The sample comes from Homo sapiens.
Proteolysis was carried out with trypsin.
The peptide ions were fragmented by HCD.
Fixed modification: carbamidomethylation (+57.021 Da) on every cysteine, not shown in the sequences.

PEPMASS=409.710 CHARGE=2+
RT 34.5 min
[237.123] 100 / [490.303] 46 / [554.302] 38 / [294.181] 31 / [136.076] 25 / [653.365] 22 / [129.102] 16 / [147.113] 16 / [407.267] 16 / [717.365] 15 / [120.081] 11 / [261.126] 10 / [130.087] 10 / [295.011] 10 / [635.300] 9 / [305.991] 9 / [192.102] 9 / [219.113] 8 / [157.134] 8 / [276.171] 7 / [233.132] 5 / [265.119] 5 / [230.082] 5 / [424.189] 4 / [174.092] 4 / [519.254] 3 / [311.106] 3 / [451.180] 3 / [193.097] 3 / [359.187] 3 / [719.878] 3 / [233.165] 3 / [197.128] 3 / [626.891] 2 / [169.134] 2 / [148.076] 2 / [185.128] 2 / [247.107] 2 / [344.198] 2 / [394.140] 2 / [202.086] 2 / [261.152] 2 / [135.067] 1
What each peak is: imm(F) (120.081); y1-18 (129.102); y1-17 (130.087); imm(Y) (136.076); y1 (147.113); int. M[Oxidation]L-28 (233.132); a2 (237.123); b2-18 (247.107); int. M[Oxidation]L (261.126); b2 (265.119); y2-18 (276.171); y2 (294.181); int. YM[Oxidation] (311.106); y5^2+ (359.187); b3-18 (394.140); y3 (407.267); int. YM[Oxidation]L (424.189); y4-64 (490.303); y4 (554.302); y5-64 (653.365); y5 (717.365)
Call: TYM[Oxidation]LFK
Match confidence: near certain
Modifications: oxidation on M3
Calculated monoisotopic mass: 817.4044 Da
Backbone bonds with an ion: 5 of 5
Source protein: Lysosomal proton-coupled steroid conjugate and bile acid symporter SLC46A3 (SLC46A3, Q7Z3Q1)
Residues the ladder does not order: none